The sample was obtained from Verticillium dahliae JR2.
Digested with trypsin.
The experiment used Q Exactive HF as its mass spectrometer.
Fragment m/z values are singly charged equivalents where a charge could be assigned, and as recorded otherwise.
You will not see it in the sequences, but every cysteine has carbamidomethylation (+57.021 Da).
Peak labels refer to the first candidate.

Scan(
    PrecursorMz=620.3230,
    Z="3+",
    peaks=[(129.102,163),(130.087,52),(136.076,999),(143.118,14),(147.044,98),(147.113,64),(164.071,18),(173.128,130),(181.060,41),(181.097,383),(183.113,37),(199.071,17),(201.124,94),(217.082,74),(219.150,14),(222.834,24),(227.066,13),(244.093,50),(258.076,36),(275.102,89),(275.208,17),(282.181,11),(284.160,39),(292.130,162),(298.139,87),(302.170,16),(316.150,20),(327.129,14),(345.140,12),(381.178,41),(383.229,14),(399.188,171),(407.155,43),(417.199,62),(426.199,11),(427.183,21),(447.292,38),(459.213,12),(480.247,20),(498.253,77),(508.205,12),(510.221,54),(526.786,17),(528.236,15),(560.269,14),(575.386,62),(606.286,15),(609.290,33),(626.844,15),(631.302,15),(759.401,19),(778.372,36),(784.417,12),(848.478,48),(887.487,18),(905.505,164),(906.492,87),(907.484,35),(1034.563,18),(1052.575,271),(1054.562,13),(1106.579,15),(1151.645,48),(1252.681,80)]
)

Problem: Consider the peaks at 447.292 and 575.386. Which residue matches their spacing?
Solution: The step is 128.094; lysine (K) has residue mass 128.095 and matches it.

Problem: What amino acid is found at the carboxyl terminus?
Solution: Lysine (K).

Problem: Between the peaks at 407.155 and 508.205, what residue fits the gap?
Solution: Here the gap is 101.050, a match for threonine (T) with its residue mass of 101.048.

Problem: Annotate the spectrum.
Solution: 147.113 y1 | 275.208 y2 | 447.292 y4 | 575.386 y5 | 848.478 y8 | 905.505 y9 | 1052.575 y10 | 526.786 y10²⁺ | 1151.645 y11 | 1252.681 y12 | 626.844 y12²⁺ | 784.417 y15²⁺ | 292.130 b2 | 407.155 b3 | 508.205 b4 | 129.102 y1-H2O | 130.087 y1-NH3 | 887.487 y9-H2O | 1034.563 y10-H2O | 275.102 b2-NH3 | 173.128 internal TV-CO | 183.113 internal TV-H2O | 199.071 internal DT-H2O | 201.124 internal TV | 217.082 internal DT | 244.093 internal QD | 284.160 internal TVT-H2O | 298.139 internal DTV-H2O | 302.170 internal TVT | 316.150 internal DTV | 327.129 internal QDT-H2O | 345.140 internal QDT | 417.199 internal DTVT | 136.076 immonium Y

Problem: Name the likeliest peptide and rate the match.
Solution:
#1 YQDTVTVFGGTDKTAKK | near certain

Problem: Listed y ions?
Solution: y1, y2, y4, y5, y8, y9, y10, y11, y12 and y15.

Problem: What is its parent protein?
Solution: Pyruvate decarboxylase (BJF96_g10023, A0A2J8D0J1), residues 503 to 519.

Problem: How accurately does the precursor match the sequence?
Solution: Taking 620.3230 as the calculated m/z, the error equals 0.0 ppm.

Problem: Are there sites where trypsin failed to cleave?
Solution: 2 in total, after K13 and K16.